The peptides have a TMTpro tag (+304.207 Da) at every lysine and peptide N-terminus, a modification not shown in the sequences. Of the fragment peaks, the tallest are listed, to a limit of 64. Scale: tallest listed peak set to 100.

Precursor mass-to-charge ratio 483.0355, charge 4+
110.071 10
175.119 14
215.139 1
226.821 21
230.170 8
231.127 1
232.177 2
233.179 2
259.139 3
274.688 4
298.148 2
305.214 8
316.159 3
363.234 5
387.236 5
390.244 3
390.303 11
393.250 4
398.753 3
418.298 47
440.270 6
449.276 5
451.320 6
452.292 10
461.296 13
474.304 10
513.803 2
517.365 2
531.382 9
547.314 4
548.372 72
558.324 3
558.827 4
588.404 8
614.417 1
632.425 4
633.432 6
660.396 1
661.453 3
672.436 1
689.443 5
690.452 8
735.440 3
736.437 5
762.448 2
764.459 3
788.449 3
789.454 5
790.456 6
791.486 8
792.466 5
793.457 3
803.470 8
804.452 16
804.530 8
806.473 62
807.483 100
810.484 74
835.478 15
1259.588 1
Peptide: IVAHATFAHEPK (prob. 99%)
Molecular formula: C77[13C]14H143N19[15N]4O22 | Calculated mass: 1928.1129 Da | Error: -0.0 ppm | Bond coverage: 9 of 11 | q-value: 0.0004 | Protein: Probable acetyl-CoA acetyltransferase (Bd2095, Q6MLB9) | Observed mass: 1928.113 Da
Interpreted peaks: 451.320 = y1; 548.372 = y2; 274.688 = y2^2+; 418.298 = b1; 517.365 = b2; 588.404 = b3; 363.234 = b4^2+; 398.753 = b5^2+; 449.276 = b6^2+; 558.324 = b8^2+; 660.396 = y3-NH3; 440.270 = b6-H2O^2+; 513.803 = b7-H2O^2+; 390.303 = a1; 110.071 = Imm-H; 305.214 = whole tag; 558.827 = b8^2+ isotope

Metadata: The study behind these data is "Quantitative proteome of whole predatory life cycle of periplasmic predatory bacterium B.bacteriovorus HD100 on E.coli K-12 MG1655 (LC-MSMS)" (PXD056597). The material is from Bdellovibrio bacteriovorus HD100. Sample conditions: strain: HD100 and K-12 MG1655; material: cell pellet; genotype: wild type; medium: Ca/HEPES buffer. Digested with trypsin. Instrument for these spectra: Orbitrap Fusion Lumos.